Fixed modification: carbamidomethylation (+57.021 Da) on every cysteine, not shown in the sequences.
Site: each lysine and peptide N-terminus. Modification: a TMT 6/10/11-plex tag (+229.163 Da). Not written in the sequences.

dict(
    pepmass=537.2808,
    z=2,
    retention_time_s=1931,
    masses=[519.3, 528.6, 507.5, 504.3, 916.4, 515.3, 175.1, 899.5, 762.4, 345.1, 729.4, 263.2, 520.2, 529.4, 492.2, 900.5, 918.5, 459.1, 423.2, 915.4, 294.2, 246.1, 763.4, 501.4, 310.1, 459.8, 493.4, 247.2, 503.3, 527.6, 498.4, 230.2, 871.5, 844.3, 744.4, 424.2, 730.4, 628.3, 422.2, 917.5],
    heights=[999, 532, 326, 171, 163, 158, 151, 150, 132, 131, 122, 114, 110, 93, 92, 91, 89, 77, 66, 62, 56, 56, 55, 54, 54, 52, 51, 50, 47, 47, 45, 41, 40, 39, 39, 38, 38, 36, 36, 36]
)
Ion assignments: 175.1 = y1 +R | 628.3 = y5 | 729.4 = y6 +T | 345.1 = b1 +D | 762.4 = b5 | 899.5 = b6 +H | 294.2 = y2-H2O | 422.2 = y3-H2O | 423.2 = y3-NH3 | 744.4 = b5-H2O | 519.3 = a3 | 871.5 = a6 | 528.6 = precursor-H2O++ | 730.4 = y6 M+1 | 763.4 = b5 M+1 | 900.5 = b6 M+1
Putative peptide: DTTSQHR
ID confidence: high
Competing matches: none in contention
Modifications: only the fixed ones
Chemical formula: C40[13C]4H73N14[15N]O16
Theoretical neutral mass: 1072.5464 Da

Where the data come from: Sample organism: Homo sapiens. The study used BioID2 proximity labeling in intact cells to find proteins that selectively interact with the GTP-bound (active) form of Gαi1. Biotinylated proteins from cells expressing BioID2-tagged Gαi1 constructs, including a constitutively active mutant, were compared by TMT 10-plex quantitative proteomics. All conditions are multiplexed in one pooled, fractionated sample. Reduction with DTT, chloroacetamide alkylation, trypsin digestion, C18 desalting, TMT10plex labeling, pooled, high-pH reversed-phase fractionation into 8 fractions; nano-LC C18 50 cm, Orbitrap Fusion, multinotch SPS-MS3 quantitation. The digest was prepared with trypsin. Measured on Orbitrap Fusion (CID). Fragment tolerance: 0.5 m/z.